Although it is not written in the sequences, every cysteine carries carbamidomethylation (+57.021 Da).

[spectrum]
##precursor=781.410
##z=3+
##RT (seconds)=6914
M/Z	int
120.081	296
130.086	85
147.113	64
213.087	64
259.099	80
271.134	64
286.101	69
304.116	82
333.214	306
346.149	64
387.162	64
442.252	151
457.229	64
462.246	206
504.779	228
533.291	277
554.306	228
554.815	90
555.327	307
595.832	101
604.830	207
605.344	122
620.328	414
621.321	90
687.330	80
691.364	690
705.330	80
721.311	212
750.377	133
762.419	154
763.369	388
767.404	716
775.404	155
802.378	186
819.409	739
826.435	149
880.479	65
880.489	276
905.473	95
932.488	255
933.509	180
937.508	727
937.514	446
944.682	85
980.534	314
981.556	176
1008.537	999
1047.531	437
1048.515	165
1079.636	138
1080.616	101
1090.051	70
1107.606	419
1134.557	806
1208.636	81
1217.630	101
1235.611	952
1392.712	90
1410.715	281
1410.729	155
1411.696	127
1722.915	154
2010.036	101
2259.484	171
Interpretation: RGVELPDLGAVTSDIQASAESVK
Estimated probability: 99%
Cleavages seen: 15 of 22; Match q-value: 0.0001; Observed mass: 2341.208 Da; Residues the ladder does not order: R1-L5, P6-D7, A19-E20, S21-V22
Ions assigned: 130.086 [y1-NH3]; 147.113 [y1]; 213.087 [int(PD)]; 286.101 [int(TSD-H2O)]; 304.116 [int(TSD)]; 333.214 [y3]; 504.779 [b10 2+]; 533.291 [y5]; 554.306 [b11 2+]; 555.327 [b5]; 595.832 [b12-H2O 2+]; 604.830 [b12 2+]; 620.328 [y6]; 691.364 [y7]; 750.377 [b7-NH3]; 762.419 [b15 2+]; 767.404 [b7]; 775.404 [parent-H2O 3+]; 802.378 [y8-NH3]; 819.409 [y8]; 826.435 [b16 2+]; 880.489 [b8]; 905.473 [b18 2+]; 932.488 [y9]; 937.508 [b9]; 1008.537 [b10]; 1047.531 [y10]; 1090.051 [b22-NH3 2+]; 1107.606 [b11]; 1134.557 [y11]; 1235.611 [y12]; 1392.712 [b14-H2O]; 1410.729 [b14]; 1722.915 [b17]; 2010.036 [b20]

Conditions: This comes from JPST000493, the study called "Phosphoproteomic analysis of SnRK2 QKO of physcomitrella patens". The sample: organism: Physcomitrella patens. Proteins were digested with trypsin. The measurements were made on TripleTOF 5600.